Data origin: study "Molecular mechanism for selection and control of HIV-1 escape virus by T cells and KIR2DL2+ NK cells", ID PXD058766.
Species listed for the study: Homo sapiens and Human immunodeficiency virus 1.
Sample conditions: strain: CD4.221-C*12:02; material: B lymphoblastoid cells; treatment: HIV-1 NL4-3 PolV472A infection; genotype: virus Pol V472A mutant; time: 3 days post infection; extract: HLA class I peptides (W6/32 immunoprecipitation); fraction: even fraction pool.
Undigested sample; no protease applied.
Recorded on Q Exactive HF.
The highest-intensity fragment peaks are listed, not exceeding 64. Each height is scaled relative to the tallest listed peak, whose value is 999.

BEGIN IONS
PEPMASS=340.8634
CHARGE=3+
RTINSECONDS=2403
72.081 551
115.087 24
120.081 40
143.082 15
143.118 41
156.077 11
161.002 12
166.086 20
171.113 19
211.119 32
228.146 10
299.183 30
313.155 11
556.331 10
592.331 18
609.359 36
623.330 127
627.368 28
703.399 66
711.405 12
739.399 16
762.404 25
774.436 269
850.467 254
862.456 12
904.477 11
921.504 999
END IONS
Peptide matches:
#1 VAARPGRFF, 98%
Mods: none; Elemental formula: C48H73N15O10; Monoisotopic mass: 1019.5665 Da; Source protein: Structure-specific endonuclease subunit SLX1 (SLX1A, Q9BQ83); Protein positions: 6-14; Species: Homo sapiens
Peak annotations:
* 921.504 = y8
* 72.081 = immonium V
* 850.467 = y7
* 623.330 = y5
* 143.118 = a2
* 120.081 = immonium F
* 299.183 = internal AAR
* 762.404 = y6-NH3
* 115.087 = internal AA-CO
* 166.086 = y1
* 171.113 = b2
* 143.082 = internal AA
* 904.477 = y8-NH3
* 313.155 = y2
* 228.146 = internal AR